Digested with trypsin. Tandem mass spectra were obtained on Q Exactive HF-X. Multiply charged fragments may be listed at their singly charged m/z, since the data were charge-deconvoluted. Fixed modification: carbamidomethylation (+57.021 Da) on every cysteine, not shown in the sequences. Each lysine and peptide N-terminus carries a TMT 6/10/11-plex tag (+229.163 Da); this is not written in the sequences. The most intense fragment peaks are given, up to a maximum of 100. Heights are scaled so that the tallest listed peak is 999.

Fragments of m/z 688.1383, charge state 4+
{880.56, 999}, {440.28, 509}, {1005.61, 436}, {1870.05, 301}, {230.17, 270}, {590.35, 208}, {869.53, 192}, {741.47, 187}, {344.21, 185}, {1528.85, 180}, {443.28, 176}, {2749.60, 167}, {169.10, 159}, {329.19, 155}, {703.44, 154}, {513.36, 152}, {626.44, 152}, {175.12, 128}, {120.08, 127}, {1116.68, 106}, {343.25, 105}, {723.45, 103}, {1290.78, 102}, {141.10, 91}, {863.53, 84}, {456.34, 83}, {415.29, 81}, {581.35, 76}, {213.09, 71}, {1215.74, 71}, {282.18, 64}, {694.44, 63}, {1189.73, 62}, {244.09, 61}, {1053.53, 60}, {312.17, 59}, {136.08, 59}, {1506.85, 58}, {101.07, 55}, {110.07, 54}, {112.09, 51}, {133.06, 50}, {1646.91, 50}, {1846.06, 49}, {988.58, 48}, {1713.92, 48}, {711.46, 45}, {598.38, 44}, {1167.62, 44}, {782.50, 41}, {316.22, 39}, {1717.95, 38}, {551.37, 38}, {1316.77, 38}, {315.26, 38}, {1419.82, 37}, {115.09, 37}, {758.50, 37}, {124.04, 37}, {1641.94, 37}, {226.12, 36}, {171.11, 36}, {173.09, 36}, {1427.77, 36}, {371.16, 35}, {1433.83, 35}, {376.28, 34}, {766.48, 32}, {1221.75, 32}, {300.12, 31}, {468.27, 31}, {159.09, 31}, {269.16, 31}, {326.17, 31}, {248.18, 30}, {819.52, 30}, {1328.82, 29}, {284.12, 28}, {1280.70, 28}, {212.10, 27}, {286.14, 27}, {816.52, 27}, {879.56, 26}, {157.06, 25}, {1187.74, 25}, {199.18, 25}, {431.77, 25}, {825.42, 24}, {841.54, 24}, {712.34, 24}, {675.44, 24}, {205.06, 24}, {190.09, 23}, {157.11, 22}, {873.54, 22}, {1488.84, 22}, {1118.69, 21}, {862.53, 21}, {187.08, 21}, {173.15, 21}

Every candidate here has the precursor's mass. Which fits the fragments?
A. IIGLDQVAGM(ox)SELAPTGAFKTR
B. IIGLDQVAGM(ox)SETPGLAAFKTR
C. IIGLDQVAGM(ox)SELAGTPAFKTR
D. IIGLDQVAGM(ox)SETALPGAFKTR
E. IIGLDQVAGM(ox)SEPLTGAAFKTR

D - IIGLDQVAGM(ox)SETALPGAFKTR.

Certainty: confident, 99%
Peaks accounted for: 101.07 imm. Q; 112.09 imm. R-NH3; 120.08 imm. F; 157.11 y1-H2O+; 175.12 y1+; 226.12 PGA internal; 230.17 whole tag; 282.18 ALP internal; 286.14 GLD internal; 315.26 a1+; 343.25 b1+; 456.34 b2+; 513.36 b3+; 626.44 b4+; 741.47 b5+; 841.54 a6+; 869.53 b6+; 988.58 y7-NH3+; 1005.61 y7+; 1118.69 y8+; 1189.73 y9+; 1290.78 y10+; 1419.82 y11+; 1488.84 y12-H2O+; 1506.85 y12+; 1646.91 y14-CH4SO+; 1717.95 y15-CH4SO+